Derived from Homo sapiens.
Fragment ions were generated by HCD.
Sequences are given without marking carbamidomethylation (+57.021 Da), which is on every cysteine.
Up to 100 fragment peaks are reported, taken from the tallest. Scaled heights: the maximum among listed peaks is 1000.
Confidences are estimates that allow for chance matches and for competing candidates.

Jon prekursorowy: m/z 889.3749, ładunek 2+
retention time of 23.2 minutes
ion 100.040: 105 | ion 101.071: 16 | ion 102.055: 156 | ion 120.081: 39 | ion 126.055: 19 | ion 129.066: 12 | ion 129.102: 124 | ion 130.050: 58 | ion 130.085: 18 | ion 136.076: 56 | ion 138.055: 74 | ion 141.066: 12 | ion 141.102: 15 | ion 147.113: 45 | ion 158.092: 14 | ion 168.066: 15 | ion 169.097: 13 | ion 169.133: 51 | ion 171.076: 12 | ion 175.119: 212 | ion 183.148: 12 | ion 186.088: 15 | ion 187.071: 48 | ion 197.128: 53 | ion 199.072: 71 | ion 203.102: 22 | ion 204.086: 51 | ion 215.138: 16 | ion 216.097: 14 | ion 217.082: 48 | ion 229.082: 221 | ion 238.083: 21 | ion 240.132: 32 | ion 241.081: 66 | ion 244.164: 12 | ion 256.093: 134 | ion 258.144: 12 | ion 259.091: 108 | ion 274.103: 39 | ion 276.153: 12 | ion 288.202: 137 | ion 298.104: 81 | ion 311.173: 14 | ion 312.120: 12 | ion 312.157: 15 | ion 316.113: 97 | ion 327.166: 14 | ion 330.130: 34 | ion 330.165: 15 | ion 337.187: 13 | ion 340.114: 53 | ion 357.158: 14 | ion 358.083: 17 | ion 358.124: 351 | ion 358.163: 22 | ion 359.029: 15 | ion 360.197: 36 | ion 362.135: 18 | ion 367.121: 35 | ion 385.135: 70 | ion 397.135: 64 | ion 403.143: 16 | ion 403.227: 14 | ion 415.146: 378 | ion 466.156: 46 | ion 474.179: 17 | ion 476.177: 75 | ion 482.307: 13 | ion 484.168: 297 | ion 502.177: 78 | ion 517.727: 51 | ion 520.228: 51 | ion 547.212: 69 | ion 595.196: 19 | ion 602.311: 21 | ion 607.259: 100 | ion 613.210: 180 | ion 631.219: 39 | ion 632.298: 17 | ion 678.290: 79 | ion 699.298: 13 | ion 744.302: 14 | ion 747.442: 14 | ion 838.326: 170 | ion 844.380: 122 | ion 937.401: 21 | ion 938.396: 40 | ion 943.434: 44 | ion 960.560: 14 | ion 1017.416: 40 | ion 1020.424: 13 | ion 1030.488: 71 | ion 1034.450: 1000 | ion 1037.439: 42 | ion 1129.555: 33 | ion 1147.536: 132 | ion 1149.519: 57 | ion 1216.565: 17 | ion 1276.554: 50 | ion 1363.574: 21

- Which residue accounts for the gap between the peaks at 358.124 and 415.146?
  Gap 57.022: glycine (G), residue mass 57.021.

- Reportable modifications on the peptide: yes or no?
  Yes, modified as follows: acetylation on the N-terminus.

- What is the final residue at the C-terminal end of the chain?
  Residue: arginine (R).

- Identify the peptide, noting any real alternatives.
  - [+42.0106]-GEEGSELPVCASCGQR - 99%

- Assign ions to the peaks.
  b1 (100.04), Imm-Q (101.07), Imm-E (102.06), y1-NH3 (158.09), internal-PV-CO (169.13), y1 (175.12), internal-GQ (186.09), internal-EG (187.07), internal-PV (197.13), internal-SE-H2O (199.07), internal-SE (217.08), b2 (229.08), internal-EE-H2O (241.08), internal-EGS-H2O (256.09), internal-EE (259.09), internal-EGS (274.10), internal-EEG-H2O (298.10), internal-SEL-H2O (312.16), internal-EEG (316.11), a3 (330.13), internal-SEL (330.17), b3-H2O (340.11), internal-PVC (357.16), b3 (358.12), y3 (360.20), b4-H2O (397.14), internal-EEGS (403.14), b4 (415.15), a5 (474.18), b5-H2O (484.17), b5 (502.18), y9++ (517.73), y4 (520.23), y5 (607.26), b6-H2O (613.21), b6 (631.22), y6 (678.29), b7 (744.30), y7 (838.33), y8 (937.40), y9-NH3 (1017.42), y9 (1034.45), y10 (1147.54)

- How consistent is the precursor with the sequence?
  A theoretical m/z of 889.3776 puts the error at -3.1 ppm.

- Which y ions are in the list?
  y1, y3, y4, y5, y6, y7, y8, y9 and y10.

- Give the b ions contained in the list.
  b1, b2, b3, b4, b5, b6 and b7.

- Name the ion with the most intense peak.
  m/z 1034.450 is labelled y9, which refers to the last 9 residues (PVCASCGQR), charge 1+.